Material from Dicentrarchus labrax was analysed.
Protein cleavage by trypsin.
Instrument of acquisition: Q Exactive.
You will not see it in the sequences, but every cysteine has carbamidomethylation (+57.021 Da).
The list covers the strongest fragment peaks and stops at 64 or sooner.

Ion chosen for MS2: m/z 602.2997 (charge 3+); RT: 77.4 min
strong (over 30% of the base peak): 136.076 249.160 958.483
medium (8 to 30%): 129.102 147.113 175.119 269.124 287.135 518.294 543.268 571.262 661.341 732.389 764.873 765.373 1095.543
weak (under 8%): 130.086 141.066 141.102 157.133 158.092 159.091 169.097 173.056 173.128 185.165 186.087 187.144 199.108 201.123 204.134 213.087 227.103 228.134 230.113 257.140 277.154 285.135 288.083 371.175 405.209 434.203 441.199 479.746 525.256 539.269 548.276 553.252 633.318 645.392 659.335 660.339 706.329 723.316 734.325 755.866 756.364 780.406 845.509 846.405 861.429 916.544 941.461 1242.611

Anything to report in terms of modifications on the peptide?
No, nothing to report.

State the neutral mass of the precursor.
Multiplying (m/z − 1.00728) by 3 gives a neutral mass of 1803.877 Da.

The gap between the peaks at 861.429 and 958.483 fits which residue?
Spacing 97.054 -> proline (P), residue mass 97.053.

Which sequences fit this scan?
#1 LYGTQFHPEVDLTER, probability 99%

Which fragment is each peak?
136.076  Y immonium
158.092  y1-NH3
175.119  y1
199.108  internal-PE-CO
227.103  internal-PE
230.113  internal-TQ
249.160  a2
257.140  internal-FH-CO
277.154  b2
285.135  internal-FH
287.135  y2-NH3
405.209  y3
434.203  internal-GTQF
441.199  internal-PEVD
479.746  y8²⁺
518.294  y4
539.269  y9-H2O²⁺
548.276  y9²⁺
633.318  y5
732.389  y6
755.866  y13-H2O²⁺
756.364  y13-NH3²⁺
764.873  y13²⁺
765.373  y13²⁺ iso1
846.405  y14²⁺
861.429  y7
941.461  y8-NH3
958.483  y8
1095.543  y9
1242.611  y10

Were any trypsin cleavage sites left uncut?
None present.

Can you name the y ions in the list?
y1, y3, y4, y5, y6, y7, y8, y9, y10, y13 and y14.

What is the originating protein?
GMP synthase [glutamine-hydrolyzing] (gmps, A0A8C4DA96), residues 220 to 234.